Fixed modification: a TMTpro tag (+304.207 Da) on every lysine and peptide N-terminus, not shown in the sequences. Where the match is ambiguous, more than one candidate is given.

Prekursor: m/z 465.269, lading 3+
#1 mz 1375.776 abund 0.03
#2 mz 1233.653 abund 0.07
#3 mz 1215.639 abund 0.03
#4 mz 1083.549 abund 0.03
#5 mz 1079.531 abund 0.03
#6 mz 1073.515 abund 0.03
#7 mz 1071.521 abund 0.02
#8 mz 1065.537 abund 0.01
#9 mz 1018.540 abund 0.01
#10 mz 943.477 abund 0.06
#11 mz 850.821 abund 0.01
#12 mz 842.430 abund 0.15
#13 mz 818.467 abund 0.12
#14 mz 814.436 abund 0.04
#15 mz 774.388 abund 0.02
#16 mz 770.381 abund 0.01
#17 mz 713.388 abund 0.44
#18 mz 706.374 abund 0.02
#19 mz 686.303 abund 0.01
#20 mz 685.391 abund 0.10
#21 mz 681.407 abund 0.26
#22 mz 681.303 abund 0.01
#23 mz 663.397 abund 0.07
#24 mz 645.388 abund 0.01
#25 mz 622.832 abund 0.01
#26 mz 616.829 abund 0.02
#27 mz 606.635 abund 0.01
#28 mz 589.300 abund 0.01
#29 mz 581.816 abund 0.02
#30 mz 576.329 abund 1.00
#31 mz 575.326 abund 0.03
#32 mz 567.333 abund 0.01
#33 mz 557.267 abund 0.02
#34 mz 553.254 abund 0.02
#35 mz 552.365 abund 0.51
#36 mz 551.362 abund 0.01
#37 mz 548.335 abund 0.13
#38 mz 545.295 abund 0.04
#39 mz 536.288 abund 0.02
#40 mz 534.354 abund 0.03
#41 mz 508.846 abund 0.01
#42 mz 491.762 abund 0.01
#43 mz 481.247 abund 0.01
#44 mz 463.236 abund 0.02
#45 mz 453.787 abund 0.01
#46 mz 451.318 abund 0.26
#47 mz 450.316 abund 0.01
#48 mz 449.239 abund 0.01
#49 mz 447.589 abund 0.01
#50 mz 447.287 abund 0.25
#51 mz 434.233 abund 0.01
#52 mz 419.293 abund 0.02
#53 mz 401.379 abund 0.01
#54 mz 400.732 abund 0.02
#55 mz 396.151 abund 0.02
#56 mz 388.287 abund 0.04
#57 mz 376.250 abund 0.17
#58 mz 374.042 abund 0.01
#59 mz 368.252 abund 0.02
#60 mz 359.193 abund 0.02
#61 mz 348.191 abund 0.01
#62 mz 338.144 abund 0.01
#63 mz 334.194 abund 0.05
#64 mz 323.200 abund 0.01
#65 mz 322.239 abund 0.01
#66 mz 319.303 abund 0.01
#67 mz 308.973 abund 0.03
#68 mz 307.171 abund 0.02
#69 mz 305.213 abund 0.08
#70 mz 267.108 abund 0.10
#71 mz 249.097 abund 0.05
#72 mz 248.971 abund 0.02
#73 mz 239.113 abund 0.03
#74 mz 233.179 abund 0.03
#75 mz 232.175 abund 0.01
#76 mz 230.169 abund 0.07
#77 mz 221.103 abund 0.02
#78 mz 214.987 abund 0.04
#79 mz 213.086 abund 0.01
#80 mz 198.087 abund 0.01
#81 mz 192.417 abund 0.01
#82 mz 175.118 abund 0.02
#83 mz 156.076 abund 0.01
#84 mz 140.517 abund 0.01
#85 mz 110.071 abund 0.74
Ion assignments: Imm-H at 110.071; internal-EH-CO at 239.113; internal-EH-H2O at 249.097; internal-EH at 267.108; intact tag at 305.213; internal-AEH at 338.144; b4-H2O^2+ at 348.191; b1 at 376.250; internal-EHE at 396.151; y4-H2O^2+ at 400.732; a2 at 419.293; b2 at 447.287; y1 at 451.318; b6-H2O^2+ at 463.236; y2-H2O at 534.354; a3 at 548.335; y2 at 552.365; b3 at 576.329; y3-H2O at 663.397; y3 at 681.407; a4 at 685.391; b4 at 713.388; a5 at 814.436; y4 at 818.467; b5 at 842.430; b6 at 943.477; y6 at 1018.540
Best candidate: AAEHETK
Match confidence: 99%
Runners-up: none close
PTMs: only the fixed ones
Chemical formula: C48[13C]14H102N12[15N]4O19
Calculated mass: 1392.7858 Da
Cleavages seen: 6 of 6
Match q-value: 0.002
Organism: Mus musculus
Neutral mass: 1392.785 Da

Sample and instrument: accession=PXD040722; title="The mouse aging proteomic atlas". The sample was taken from Mus musculus. Sample details: strain: C57BL/6J; genotype: wild type; mixed in run: ages 6, 15, 24 and 30 months. Digestion protease: trypsin. Recorded on Orbitrap Fusion Lumos.